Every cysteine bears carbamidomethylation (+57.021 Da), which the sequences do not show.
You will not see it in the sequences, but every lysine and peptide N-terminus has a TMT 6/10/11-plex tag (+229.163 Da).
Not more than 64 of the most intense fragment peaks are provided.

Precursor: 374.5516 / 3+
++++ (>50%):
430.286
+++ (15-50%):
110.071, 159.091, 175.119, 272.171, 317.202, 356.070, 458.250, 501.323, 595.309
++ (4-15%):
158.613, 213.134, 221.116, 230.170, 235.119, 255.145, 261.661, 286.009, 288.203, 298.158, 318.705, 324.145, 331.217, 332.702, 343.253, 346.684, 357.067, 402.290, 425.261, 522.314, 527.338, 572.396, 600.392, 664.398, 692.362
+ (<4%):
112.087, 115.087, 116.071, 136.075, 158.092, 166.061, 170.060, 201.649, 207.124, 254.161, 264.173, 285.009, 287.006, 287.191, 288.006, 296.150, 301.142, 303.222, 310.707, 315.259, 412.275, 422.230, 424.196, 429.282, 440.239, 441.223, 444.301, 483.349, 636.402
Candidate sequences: {"SLPHWPR": "very strong, 99%"}
Modified residues: only the fixed ones; Elemental formula: C50[13C]4H81N14[15N]O11; Theoretical neutral mass: 1120.6345 Da; Cleavages seen: 6 of 6; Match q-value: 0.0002; Organism: Oceanidesulfovibrio marinus; Measured neutral mass: 1120.633 Da; Order taken from the database: none
Marked peaks: Imm-H 110.071 | Imm-R-NH3 112.087 | y1-NH3 158.092 | Imm-W 159.091 | y1 175.119 | internal PH-CO 207.124 | y3-NH3 2+ 221.116 | tag ion 230.170 | internal PH 235.119 | y2-H2O 254.161 | y2-NH3 255.145 | y2 272.171 | internal HW-CO 296.150 | y4 2+ 298.158 | b1 317.202 | internal HW 324.145 | b4 2+ 332.702 | y5 2+ 346.684 | a2 402.290 | b2-H2O 412.275 | b2 430.286 | y3-H2O 440.239 | y3-NH3 441.223 | y3 458.250 | b3 527.338 | y4 595.309 | a4 636.402 | b4 664.398 | y5 692.362
Apparently also in the isolation window: ITGVPHLR/3 at m/z 374.57, with y2 288.203 | y3 425.261 | b2 444.301 | b3 501.323 | y4 522.314 | b4 600.392

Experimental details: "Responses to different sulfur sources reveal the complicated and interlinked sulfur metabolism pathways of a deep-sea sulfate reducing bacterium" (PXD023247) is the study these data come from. The biological source of the sample is Oceanidesulfovibrio marinus. Conditions of this sample: run type: fraction series; strain: CS1; material: cells. Digestion of the proteins employed trypsin. Fragmentation by HCD; spectra measured on Q Exactive Plus.